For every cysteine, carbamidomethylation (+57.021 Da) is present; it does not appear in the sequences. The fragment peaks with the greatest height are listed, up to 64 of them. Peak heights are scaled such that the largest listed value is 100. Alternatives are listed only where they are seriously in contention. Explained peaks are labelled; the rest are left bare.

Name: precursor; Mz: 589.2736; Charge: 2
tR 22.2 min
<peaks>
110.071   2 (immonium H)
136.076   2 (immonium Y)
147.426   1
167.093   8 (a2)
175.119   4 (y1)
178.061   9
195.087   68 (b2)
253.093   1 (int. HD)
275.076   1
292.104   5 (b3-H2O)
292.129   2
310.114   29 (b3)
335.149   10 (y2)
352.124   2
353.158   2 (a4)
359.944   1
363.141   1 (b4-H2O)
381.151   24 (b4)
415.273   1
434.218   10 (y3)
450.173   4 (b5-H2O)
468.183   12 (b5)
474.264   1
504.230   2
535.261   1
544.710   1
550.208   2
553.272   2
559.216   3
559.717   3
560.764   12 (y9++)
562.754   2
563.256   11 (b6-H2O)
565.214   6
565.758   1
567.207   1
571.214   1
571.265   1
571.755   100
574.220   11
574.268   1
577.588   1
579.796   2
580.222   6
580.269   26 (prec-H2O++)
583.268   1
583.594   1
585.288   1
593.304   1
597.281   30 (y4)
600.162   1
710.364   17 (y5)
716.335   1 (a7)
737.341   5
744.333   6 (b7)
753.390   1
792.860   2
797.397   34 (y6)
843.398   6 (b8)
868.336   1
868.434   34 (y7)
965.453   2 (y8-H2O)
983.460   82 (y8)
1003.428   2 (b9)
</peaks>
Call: GHDASIYVCR, 0.99
Mods: only the fixed ones | Elemental formula: C49H76N16O16S | Error: -1.7 ppm | Neutral mass: 1176.533 Da | Residues whose order the peaks leave open: none

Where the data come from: Recorded for this sample: run type: standard. The data were collected using HCD fragmentation. Material: synthetic peptides.